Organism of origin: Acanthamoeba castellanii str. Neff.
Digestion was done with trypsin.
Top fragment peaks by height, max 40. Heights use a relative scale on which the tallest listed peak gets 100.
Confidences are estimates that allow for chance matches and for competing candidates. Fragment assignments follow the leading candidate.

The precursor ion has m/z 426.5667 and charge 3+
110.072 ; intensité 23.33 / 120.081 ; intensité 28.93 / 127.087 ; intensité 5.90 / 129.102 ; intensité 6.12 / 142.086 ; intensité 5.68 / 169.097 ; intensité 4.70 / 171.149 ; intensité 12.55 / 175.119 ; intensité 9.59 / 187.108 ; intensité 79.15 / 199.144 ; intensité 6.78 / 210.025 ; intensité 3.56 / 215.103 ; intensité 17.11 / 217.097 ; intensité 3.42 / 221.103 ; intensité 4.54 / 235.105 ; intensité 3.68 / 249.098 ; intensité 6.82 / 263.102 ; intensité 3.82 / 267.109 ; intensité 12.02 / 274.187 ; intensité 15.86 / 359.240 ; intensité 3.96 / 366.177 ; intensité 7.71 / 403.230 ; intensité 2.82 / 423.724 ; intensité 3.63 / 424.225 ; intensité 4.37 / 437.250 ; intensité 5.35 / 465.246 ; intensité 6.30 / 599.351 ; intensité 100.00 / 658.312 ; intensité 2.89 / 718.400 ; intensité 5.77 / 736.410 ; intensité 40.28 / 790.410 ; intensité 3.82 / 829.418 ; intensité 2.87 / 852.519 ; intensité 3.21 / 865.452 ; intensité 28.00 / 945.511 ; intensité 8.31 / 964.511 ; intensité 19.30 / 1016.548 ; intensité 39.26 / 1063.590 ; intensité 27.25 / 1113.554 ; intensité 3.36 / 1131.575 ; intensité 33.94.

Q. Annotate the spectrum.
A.
y1: 175.12
y2: 274.19
y3: 403.23
y5: 599.35
y6: 736.41
y7: 865.45
y9: 1063.59
b2: 215.10
y6-H2O: 718.40
y7-H2O^2+: 424.23
a2: 187.11
internal VV-CO: 171.15
internal VV: 199.14
internal EH-H2O: 249.10
internal EH: 267.11
internal VEH: 366.18
internal VVEH: 465.25
imm H: 110.07

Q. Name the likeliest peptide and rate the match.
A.
1. DVVVEHPVEVR, very high, 99%